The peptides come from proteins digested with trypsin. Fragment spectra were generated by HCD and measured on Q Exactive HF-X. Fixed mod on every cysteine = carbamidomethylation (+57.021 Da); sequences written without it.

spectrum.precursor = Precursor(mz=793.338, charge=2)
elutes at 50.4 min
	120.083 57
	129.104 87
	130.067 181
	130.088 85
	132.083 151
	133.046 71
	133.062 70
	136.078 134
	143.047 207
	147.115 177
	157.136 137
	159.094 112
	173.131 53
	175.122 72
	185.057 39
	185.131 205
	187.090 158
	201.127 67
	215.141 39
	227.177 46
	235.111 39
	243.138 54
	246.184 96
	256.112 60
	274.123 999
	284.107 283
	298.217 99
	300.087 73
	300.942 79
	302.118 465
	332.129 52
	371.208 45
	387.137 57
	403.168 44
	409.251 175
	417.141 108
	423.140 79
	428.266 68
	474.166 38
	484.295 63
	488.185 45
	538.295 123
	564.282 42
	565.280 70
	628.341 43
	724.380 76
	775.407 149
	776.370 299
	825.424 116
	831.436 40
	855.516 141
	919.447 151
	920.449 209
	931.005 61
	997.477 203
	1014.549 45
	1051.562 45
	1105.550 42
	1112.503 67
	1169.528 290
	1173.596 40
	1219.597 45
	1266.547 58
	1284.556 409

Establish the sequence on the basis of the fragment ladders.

The uncharged mass of the precursor at m/z 793.338 (2+) is 1584.661 Da.

y ions in order from the C-terminus, measured from water plus a proton (19.018):
y1 147.115: +128.097 = K
y2 246.184: +99.069 = V
y3 409.251: +163.067 = Y
y4 538.295: +129.044 = E
y5 724.380: +186.085 = W
y6 825.424: +101.044 = T
y8 997.477: +172.053 = a gap (could be D + G, in either order)
y9 1112.503: +115.026 = maybe D
y10 1169.528: +57.025 = G
y11 1284.556: +115.028 = D
The whole peptide (MH+) lies 301.11 above the last y ion, matching a gap (could be D + W, in either order)

The b ladder begins at 1.007 (a proton) and is read from the N-terminus:
b2 302.118: +301.111 = a gap (could be D + W, in either order)
b4 474.166: +172.048 = a gap (could be D + G, in either order)

Reading, N- to C-terminus: [301.111]DG[115.026][172.053]TWEYVK (unresolved stretches are given as masses).

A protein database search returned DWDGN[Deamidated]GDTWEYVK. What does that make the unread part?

301.111: DW, 301.106 by calculation
115.026: N[Deamidated], 115.027 by calculation
172.053: GD, 172.048 by calculation
Calculated mass 1584.637 Da; observed 1584.661 Da.

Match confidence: 0.99
What each peak is: y(1) 147.115, y(2) 246.184, y(3) 409.251, y(4) 538.295, y(5) 724.380, y(6) 825.424, y(8) 997.477, y(9) 1112.503, y(10) 1169.528, y(11) 1284.556, b(2) 302.118, b(4) 474.166, y(1)-18 129.104, y(1)-17 130.088, y(11)-18 1266.547, b(2)-18 284.107, a(2) 274.123, int. DTW 403.168, Y immonium 136.078, W immonium 159.094